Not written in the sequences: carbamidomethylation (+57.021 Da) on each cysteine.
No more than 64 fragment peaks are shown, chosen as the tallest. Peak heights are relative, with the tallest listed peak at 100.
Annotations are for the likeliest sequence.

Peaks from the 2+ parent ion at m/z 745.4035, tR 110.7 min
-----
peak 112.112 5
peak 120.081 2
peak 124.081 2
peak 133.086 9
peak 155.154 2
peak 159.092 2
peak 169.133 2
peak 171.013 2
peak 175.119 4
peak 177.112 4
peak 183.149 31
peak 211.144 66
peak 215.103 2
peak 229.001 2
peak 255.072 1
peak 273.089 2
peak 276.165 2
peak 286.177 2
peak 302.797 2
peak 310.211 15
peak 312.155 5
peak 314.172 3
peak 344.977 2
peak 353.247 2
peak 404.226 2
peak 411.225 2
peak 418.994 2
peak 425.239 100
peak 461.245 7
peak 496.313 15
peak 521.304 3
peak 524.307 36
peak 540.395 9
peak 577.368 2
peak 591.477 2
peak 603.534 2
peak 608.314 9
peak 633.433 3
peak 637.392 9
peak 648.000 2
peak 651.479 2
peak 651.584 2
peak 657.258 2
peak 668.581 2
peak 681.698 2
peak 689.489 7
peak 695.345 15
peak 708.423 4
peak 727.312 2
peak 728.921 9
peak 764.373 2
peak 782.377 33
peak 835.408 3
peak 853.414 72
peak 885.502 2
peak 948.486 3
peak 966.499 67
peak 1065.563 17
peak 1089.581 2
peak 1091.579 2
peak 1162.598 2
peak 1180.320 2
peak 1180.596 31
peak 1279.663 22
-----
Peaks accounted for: y1 +R (175.119); y2 +T (276.165); y3 +Q (404.226); y4 +G (461.245); y5 +F (608.314); y6 +S (695.345); y7 +S (782.377); y8 +A (853.414); y9 +I (966.499); y10 +V (1065.563); y11 +D (1180.596); y12 +V (1279.663); b2 +(+26.02)-LA (211.144); b3 +V (310.211); b4 +D (425.239); b5 +V (524.307); b6 +I (637.392); b7 +A (708.423); y7-H2O (764.373); y8-H2O (835.408); y9-H2O (948.486); a1 (112.112); a2 (183.149); a5 (496.313); internal VD (215.103); internal VDV (314.172); immonium F (120.081)
Peptide call: (+26.02)-LAVDVIASSFGQTR - strong
Modifications: an acetaldehyde adduct on the N-terminus
Theoretical neutral mass: 1488.7936 Da
Error: -0.8 ppm
From protein: Arginase-2, mitochondrial (Arg2, O08691)
Position in protein: 314-327
Taxon: Mus musculus
Order taken from the database: L1-A2

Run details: The sample was obtained from Mus musculus. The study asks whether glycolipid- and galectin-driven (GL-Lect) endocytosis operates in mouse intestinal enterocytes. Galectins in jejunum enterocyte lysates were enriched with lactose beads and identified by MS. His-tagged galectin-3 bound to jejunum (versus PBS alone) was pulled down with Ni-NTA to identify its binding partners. Sample details: strain: C57BL/6; material: jejunum enterocytes. Peptides were generated by digestion with trypsin. Fragmentation was carried out by HCD.